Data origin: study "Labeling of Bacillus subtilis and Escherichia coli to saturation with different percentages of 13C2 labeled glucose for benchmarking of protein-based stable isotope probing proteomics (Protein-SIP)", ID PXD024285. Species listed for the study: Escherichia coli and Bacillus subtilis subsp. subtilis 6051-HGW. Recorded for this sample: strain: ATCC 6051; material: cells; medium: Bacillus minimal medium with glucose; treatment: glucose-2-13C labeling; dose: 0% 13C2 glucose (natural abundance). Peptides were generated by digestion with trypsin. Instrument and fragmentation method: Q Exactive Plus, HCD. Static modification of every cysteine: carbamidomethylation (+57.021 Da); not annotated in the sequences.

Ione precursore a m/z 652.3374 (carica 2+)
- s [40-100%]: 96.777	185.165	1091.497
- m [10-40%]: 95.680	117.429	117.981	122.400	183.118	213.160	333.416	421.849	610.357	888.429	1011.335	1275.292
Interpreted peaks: a2 = 185.165; b2 = 213.160; y9 = 1091.497
Peptide: LVEEYFHPAAK 60%; else none of these 40%
Neutral mass: 1302.660 Da